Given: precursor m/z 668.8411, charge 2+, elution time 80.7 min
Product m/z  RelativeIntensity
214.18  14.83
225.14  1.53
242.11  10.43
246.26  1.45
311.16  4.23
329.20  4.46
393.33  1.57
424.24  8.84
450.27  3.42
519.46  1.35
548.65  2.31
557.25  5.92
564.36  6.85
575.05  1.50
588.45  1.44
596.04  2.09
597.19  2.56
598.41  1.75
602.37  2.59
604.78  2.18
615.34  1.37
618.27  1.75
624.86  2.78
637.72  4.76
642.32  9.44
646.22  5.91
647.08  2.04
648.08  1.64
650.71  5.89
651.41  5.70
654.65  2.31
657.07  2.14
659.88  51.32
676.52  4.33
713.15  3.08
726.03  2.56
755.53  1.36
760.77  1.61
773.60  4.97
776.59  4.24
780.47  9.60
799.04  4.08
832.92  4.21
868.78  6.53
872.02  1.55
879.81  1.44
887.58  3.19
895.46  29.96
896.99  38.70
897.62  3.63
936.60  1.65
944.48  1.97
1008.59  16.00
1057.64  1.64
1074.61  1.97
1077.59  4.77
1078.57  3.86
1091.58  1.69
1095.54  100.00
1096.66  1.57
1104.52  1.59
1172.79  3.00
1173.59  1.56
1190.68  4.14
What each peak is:
m/z 246.26: y2 +VK
m/z 393.33: y3 +F
m/z 450.27: y4 +G
m/z 564.36: y5 +N
m/z 780.47: y7 +DT
m/z 895.46: y8 +D
m/z 1008.59: y9 +L
m/z 1095.54: y10 +S
m/z 604.78: y11^2 +L
m/z 242.11: b2 +[+57.0215]-AL
m/z 329.20: b3 +S
m/z 557.25: b5 +LD
m/z 887.58: b8 +DTN
m/z 944.48: b9 +G
m/z 1091.58: b10 +F
m/z 1077.59: y10-H2O
m/z 311.16: b3-H2O
m/z 424.24: b4-H2O
m/z 214.18: a2
m/z 659.88: precursor-H2O^2
m/z 1096.66: y10 M+1
Proposed peptide: [+57.0215]-ALSLDDTNGFVK - leaning

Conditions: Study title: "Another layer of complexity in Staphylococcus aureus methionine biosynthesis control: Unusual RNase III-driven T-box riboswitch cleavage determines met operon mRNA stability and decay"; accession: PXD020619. Source species: Staphylococcus aureus subsp. aureus str. Newman. Sample conditions: strain: Newman; material: cells; medium: chemically defined medium without methionine; treatment: methionine addition after methionine deprivation; dose: 10 mM methionine; time: 240 min after methionine addition; method: Orbitrap Elite, label-free. Protein cleavage by trypsin. The fragments were produced by CID. Low-resolution MS/MS; allow 0.5 m/z on fragment masses.